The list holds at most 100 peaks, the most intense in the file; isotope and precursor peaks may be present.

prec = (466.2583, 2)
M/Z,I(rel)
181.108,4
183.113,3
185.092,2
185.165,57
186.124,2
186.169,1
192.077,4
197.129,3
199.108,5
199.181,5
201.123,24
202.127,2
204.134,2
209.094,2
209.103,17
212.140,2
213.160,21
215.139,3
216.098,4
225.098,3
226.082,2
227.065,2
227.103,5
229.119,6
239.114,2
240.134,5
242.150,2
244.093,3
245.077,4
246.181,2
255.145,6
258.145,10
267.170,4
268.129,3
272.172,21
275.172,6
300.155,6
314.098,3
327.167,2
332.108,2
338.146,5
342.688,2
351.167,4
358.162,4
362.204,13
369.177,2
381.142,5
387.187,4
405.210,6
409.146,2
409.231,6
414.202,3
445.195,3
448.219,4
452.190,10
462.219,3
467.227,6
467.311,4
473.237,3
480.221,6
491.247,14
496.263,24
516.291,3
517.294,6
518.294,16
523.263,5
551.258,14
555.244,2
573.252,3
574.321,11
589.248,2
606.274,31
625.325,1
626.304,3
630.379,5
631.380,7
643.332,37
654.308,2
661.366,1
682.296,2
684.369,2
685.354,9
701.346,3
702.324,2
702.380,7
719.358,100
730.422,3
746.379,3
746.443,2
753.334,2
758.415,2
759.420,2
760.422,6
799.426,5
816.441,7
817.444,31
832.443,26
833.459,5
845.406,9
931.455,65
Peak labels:
- y2, 275.17
- y3, 362.20
- y4, 491.25
- y5, 606.27
- y6, 719.36
- y7, 832.44
- b2, 213.16
- y2-NH3, 258.15
- y4-H2O, 473.24
- y5-NH3, 589.25
- y6-H2O, 701.35
- a2, 185.17
- int DES-H2O, 314.10
- int DES, 332.11
- int LDE, 358.16
- int LDES, 445.20
- a2 M+1, 186.17
- y7 M+1, 833.46
Rank 1: VLLDESQK (prob. 99%)
Mods: none | Elemental formula: C40H70N10O15 | Monoisotopic mass: 930.5022 Da | Error: -0.2 ppm | Explained intensity: 36% | Bonds covered: 6 of 7 | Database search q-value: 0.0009 | Organism: Saccharomyces cerevisiae | Precursor neutral mass: 930.502 Da

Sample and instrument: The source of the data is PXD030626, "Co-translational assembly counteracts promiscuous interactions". This sample is of Saccharomyces cerevisiae origin. The digesting enzyme was trypsin. The instrument in this experiment was Orbitrap Fusion Lumos. Note that fragments of known charge are reported as if singly charged.